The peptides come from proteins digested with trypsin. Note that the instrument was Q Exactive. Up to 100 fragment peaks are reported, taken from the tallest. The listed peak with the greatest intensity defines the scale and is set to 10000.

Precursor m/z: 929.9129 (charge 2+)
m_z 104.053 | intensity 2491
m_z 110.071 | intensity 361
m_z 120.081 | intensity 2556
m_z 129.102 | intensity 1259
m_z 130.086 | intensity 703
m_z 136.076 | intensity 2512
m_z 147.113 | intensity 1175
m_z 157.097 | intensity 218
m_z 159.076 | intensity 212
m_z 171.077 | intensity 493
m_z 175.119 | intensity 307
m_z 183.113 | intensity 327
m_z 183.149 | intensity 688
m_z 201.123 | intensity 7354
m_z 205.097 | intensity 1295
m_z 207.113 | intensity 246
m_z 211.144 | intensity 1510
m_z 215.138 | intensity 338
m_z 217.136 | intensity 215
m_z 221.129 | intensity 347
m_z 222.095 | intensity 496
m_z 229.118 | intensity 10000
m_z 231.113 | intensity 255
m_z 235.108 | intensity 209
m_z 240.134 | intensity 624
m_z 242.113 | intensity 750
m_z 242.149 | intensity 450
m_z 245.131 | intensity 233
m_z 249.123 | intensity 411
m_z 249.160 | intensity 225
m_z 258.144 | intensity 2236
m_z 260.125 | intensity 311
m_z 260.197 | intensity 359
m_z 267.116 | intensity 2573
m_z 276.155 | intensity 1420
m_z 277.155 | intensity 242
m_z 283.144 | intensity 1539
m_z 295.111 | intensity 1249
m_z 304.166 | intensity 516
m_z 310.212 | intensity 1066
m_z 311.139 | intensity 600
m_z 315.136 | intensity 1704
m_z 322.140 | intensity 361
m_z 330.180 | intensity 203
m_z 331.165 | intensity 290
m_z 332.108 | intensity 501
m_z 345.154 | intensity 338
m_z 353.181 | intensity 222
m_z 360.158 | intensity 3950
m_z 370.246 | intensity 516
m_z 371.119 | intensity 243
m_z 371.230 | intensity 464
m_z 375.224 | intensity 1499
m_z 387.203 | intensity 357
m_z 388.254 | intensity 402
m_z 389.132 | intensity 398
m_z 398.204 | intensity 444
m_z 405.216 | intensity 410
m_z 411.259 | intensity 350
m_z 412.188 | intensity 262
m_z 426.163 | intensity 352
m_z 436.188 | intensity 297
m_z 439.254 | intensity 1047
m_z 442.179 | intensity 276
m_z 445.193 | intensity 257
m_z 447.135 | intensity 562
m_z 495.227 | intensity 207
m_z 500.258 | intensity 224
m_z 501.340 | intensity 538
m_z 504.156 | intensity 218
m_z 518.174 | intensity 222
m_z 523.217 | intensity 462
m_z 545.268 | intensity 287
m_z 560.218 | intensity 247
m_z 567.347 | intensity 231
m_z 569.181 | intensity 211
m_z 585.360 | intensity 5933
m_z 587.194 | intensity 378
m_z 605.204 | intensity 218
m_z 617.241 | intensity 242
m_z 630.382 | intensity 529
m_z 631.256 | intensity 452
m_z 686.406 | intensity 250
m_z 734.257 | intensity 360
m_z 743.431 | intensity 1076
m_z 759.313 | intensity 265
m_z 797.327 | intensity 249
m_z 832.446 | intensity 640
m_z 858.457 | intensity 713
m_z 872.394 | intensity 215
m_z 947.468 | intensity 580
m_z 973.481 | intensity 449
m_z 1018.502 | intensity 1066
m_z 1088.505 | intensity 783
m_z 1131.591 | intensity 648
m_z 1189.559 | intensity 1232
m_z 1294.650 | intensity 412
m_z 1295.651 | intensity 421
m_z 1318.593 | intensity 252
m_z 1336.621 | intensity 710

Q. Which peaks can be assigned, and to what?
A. y1+ 147.113 | y2+ 276.155 | y3+ 375.224 | y5+ 585.360 | y6+ 686.406 | y7+ 743.431 | y8+ 858.457 | y9+ 973.481 | y10+ 1088.505 | y11+ 1189.559 | y12+ 1336.621 | b2+ 229.118 | b3+ 360.158 | b4+ 523.217 | y1-H2O+ 129.102 | y1-NH3+ 130.086 | y2-H2O+ 258.144 | y5-H2O+ 567.347 | a2+ 201.123 | a4+ 495.227 | internal-GT 159.076 | internal-PL-CO 183.149 | internal-PL 211.144 | internal-IM-CO 217.136 | internal-FT-CO 221.129 | internal-FT-H2O 231.113 | internal-IM 245.131 | internal-FT 249.123 | internal-MY-CO 267.116 | internal-YF-CO 283.144 | internal-MY 295.111 | internal-PLV 310.212 | internal-YF 311.139 | internal-TDD 332.108 | internal-DDGT 389.132 | internal-TPLV 411.259 | internal-YFT 412.188 | internal-PLVE 439.254 | internal-MYF 442.179 | internal-TDDD 447.135 | immonium M 104.053 | immonium F 120.081 | immonium Y 136.076

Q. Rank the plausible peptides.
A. {"DIMYFTDDDGTPLVEK": "very likely"}

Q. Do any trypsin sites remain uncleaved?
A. No site was missed.

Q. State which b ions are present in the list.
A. b2, b3 and b4.

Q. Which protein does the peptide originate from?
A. 6-phosphogluconate dehydrogenase, decarboxylating (ppm-2, Q7SFZ4), residues 239 to 254.